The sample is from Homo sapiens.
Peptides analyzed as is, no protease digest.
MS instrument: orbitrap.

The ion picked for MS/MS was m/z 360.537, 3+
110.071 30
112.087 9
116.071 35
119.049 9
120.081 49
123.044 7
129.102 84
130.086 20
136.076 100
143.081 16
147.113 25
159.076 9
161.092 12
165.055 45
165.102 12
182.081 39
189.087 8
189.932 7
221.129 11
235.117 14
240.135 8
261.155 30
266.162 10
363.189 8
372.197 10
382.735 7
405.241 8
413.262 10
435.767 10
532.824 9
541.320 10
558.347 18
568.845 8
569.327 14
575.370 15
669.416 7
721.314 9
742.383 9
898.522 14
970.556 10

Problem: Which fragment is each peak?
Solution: immonium R-17 (112.09), immonium Y (136.08), y1 (182.08), b7-18^2 (405.24), b3 (413.26), b4 (541.32), b5 (669.42), b8 (898.52)

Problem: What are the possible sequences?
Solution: RQKQKASAY
P(correct): 99%

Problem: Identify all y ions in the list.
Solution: y1.

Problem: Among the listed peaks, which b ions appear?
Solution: b3, b4, b5 and b8.

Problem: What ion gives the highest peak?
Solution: Identity of m/z 136.076: immonium Y - the immonium ion of tyrosine.